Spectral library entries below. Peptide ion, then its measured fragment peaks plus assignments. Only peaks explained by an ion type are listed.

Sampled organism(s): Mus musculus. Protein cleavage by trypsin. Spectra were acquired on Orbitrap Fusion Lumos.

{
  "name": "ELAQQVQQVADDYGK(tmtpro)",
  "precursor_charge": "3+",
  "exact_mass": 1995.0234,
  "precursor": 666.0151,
  "mzs": [508.34, 451.32, 136.08, 305.21, 671.40, 215.14, 669.36, 356.19, 972.49, 302.10, 552.28, 901.46, 651.34, 570.29, 328.16, 243.13, 786.43, 925.47],
  "intensities": [100, 75, 61, 30, 19, 15, 13, 12, 10, 10, 10, 9, 9, 8, 7, 7, 7, 6],
  "label": ["y2", "y1", "imm(Y)", "cleaved tag", "y3", "a2", "b6", "int. QQV", "y6", "int. ADD", "b5-H2O", "y5", "b6-H2O", "b5", "int. AQQ", "b2", "y4", "b8"]
}
Confidence in the match: 0.99

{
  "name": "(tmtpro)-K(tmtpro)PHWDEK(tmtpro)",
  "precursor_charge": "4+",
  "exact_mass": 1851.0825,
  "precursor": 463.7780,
  "mzs": [737.51, 159.09, 943.63, 971.63, 110.07, 451.32, 695.39, 305.21, 580.36, 709.52, 881.47, 235.12, 207.12, 1272.73, 417.79, 562.35, 536.22, 1115.58, 926.55, 665.27],
  "intensities": [100, 77, 55, 42, 42, 41, 41, 31, 24, 18, 17, 17, 13, 12, 10, 10, 8, 5, 4, 3],
  "label": ["b1", "imm(W)", "a3", "b3", "imm(H)", "y1", "y3", "cleaved tag", "y2", "a1", "y4", "int. PH", "int. PH-CO", "b5", "b2++", "y2-H2O", "int. PHWD", "y6", "precursor++", "int. PHWDE"]
}
Confidence in the match: 0.99